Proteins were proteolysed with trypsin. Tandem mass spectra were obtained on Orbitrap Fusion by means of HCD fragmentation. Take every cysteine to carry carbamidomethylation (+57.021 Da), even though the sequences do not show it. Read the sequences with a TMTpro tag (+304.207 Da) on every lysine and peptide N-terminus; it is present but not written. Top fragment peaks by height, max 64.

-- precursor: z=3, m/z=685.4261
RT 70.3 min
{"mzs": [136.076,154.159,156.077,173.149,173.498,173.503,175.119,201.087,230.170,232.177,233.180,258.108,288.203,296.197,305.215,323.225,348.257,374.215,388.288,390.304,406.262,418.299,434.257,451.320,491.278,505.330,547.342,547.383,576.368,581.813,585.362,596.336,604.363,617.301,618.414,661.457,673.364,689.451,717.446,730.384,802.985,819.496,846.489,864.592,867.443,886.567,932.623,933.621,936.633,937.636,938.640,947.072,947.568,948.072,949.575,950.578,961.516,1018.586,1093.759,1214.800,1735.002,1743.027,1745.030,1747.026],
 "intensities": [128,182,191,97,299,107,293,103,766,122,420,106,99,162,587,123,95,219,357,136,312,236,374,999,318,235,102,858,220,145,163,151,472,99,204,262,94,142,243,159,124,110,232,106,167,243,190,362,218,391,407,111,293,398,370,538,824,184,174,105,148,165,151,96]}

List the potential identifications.
EGILEDPLKK (0.99)

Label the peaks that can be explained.
305.22 whole tag, 406.26 a_1, 434.26 b_1, 451.32 y_1, 491.28 b_2, 547.38 y_4²⁺, 576.37 a_3, 604.36 b_3, 689.45 a_4, 717.45 b_4, 846.49 b_5, 961.52 b_6, 1093.76 y_4

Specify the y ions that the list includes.
y1 and y4.

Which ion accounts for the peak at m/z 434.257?
Peak at m/z 434.257, assigned b_1: the first residue (E), charge 1+.

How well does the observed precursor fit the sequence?
-1.9 ppm, based on a calculated m/z of 685.4274.

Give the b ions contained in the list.
b1, b2, b3, b4, b5 and b6.